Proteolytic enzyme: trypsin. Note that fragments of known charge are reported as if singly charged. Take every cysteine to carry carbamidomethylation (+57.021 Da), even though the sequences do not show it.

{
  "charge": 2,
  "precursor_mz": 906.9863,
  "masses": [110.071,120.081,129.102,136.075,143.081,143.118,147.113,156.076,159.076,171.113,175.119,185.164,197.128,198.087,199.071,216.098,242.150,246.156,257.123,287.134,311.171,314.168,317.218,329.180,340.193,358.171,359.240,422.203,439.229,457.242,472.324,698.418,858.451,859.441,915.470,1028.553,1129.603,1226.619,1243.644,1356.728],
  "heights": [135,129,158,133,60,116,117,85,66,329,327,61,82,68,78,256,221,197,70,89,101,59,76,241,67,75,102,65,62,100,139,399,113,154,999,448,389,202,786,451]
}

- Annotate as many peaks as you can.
  y1 = 175.119, y2 = 246.156, y3 = 359.240, y4 = 472.324, y6 = 698.418, y7 = 858.451, y8 = 915.470, y9 = 1028.553, y10 = 1129.603, y11 = 1243.644, y12 = 1356.728, b2 = 171.113, b3 = 242.150, b4 = 329.180, b5 = 457.242, y11-NH3 = 1226.619, b4-H2O = 311.171, b5-H2O = 439.229, a2 = 143.118, int AA = 143.081, int AS = 159.076, int SQ-H2O = 198.087, int SQ = 216.098, int ASQ = 287.134, int AASQ = 358.171

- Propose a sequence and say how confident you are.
  VAASQLNTLGCPELIAR
Estimated probability: 0.99